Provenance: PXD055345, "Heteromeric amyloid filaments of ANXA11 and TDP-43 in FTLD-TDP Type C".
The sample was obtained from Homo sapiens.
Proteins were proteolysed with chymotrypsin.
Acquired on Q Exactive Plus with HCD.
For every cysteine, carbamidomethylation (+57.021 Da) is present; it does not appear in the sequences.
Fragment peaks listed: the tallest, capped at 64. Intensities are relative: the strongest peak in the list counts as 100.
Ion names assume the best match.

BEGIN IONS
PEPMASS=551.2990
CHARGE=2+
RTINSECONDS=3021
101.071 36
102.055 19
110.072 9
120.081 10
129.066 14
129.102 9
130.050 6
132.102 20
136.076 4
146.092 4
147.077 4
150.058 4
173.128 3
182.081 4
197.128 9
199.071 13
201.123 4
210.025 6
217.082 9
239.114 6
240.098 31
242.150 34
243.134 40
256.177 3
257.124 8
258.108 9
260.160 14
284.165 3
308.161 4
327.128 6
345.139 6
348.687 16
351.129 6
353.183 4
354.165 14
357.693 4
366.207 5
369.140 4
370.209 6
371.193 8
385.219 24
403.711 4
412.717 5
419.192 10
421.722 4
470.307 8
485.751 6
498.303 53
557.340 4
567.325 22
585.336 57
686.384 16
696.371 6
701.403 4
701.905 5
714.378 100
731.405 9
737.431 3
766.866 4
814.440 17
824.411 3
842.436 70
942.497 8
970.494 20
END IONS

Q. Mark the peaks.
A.
y1 +L: 132.102
y2 +Q: 260.160
b2 +RV: 256.177
b3 +E: 385.219
b4 +L: 498.303
b5 +S: 585.336
b6 +E: 714.378
b6^2+: 357.693
b7 +Q: 842.436
b7^2+: 421.722
b8 +Q: 970.494
b8^2+: 485.751
y2-H2O: 242.150
y2-NH3: 243.134
y3-H2O: 370.209
y3-NH3: 371.193
b5-H2O: 567.325
b5-H2O^2+: 284.165
b6-H2O: 696.371
b6-H2O^2+: 348.687
b7-H2O^2+: 412.717
a4: 470.307
a5: 557.340
a6: 686.384
a7: 814.440
a8: 942.497
int(LS-CO): 173.128
int(SE-H2O): 199.071
int(LS): 201.123
int(SE): 217.082
int(EQ-H2O): 240.098
int(QQ): 257.124
int(EQ): 258.108
int(SEQ-H2O): 327.128
int(SEQ): 345.139
immonium Q: 101.071
immonium E: 102.055

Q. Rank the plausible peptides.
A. RVELSEQQL
Estimated confidence: near certain, 99%

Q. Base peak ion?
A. At m/z 714.378: b6, corresponding to the first 6 residues (RVELSE), charge 1+.

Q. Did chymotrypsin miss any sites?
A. 1 found, after L4.

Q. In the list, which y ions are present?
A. y1 and y2.